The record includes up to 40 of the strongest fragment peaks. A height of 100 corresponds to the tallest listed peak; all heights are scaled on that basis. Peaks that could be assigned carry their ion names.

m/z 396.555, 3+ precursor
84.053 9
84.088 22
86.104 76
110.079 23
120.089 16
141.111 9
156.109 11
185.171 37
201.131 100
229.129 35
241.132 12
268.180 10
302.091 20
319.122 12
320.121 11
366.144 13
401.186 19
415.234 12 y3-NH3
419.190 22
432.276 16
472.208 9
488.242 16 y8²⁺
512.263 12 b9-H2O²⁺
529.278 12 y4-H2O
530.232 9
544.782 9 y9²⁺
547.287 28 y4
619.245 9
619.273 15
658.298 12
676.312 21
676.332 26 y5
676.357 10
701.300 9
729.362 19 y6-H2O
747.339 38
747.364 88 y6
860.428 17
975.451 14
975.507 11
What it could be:
#1 VIDIAEDREK (firm)
Modified residues: none
Theoretical neutral mass: 1186.6194 Da
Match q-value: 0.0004
Source protein: Carbamoyl phosphate synthase large chain (carB, O25577)
Location: 667-676
Taxon: Helicobacter pylori
Precursor neutral mass: 1186.643 Da
Order taken from the database: D3-I4, D7-K10

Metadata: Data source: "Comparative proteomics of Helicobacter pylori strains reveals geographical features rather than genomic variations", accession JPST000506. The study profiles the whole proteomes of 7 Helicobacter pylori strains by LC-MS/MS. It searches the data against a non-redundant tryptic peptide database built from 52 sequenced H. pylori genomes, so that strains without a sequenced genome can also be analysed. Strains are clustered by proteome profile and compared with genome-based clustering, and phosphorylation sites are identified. Experimental condition: organism: Helicobacter pylori. Enzyme: trypsin.